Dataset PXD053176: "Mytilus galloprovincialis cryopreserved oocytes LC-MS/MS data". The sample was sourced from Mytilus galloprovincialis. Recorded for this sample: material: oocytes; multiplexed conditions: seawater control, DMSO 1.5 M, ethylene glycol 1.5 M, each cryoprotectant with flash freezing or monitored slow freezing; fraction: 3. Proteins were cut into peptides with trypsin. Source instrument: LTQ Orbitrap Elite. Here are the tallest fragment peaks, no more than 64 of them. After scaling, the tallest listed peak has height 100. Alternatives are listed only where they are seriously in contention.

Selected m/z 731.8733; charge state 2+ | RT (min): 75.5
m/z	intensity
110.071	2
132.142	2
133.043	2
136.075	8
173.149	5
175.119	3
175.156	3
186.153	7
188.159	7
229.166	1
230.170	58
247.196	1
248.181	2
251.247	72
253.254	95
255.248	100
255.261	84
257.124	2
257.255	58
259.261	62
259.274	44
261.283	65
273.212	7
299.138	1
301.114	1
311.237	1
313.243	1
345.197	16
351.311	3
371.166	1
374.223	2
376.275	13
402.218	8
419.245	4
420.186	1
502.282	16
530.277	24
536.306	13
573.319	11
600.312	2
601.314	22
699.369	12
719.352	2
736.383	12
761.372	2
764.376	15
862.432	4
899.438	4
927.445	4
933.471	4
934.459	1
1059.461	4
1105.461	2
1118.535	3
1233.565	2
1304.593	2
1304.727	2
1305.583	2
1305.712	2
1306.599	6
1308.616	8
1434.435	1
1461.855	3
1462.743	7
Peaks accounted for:
intact tag 230.170
b(3) 530.277
b(4) 601.314
b(1) 345.197
a(3) 502.282
b(5) 764.376
y(2) 536.306
y(1) 376.275
a(5) 736.383
y(3) 699.369
a(4) 573.319
immonium Y 136.075
b(2) 402.218
precursor 1462.743
b(6) 927.445
y(4) 862.432
y(5) 933.471
a(2) 374.223
immonium C(cam) 133.043
Top candidate: (+229.16)-DGQAYYC(+57.02)K(+229.16), 0.99
Modified residues: a TMT 6/10/11-plex tag on the N-terminus, carbamidomethylation on C7 and a TMT 6/10/11-plex tag on K8 | Monoisotopic mass: 1461.7328 Da | Error: -0.5 ppm | Backbone bonds with an ion: 7 of 7 | Observed mass: 1461.732 Da